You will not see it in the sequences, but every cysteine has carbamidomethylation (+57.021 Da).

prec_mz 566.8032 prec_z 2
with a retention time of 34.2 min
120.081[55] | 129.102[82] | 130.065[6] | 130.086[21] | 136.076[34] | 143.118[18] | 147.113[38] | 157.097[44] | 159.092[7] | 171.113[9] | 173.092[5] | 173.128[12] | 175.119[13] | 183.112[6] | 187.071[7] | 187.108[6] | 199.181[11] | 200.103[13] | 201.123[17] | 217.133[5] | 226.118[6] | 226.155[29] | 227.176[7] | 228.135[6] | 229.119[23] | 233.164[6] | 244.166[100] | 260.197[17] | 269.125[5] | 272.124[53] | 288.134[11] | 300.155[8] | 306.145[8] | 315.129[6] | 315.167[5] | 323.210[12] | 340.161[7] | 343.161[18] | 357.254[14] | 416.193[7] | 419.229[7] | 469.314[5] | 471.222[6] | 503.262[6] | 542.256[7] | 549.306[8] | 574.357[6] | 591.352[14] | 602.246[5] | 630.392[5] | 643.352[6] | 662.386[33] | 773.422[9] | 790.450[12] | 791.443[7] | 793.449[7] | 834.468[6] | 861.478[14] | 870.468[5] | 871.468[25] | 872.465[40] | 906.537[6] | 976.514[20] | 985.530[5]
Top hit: (carb)-LDAQASFLPK
Confidence in the match: 90%
Competing matches: none found
Modifications: carbamylation on the N-terminus
Formula: C51H81N13O16
Error: -0.5 ppm
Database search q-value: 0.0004
Species: Homo sapiens
Assignments:
mz,ion
147.113,y1
244.166,y2
357.254,y3
591.352,y5
662.386,y6
790.450,y7
861.478,y8
976.514,y9
157.097,b1
272.124,b2
343.161,b3
471.222,b4
542.256,b5
130.086,y1-NH3
226.155,y2-H2O
773.422,y7-NH3
129.102,a1
315.167,a3
187.071,internal-DA
200.103,internal-AQ
288.134,internal-ASF-H2O
306.145,internal-ASF
315.129,internal-DAQ
419.229,internal-ASFL
120.081,immonium F

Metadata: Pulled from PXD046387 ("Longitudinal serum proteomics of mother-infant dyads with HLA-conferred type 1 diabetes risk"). Organism of origin: Homo sapiens. Sample details: material: serum; clinical group: HLA-conferred type 1 diabetes risk; time: time of delivery. The protease used was trypsin. These are HCD spectra acquired on Q Exactive HF.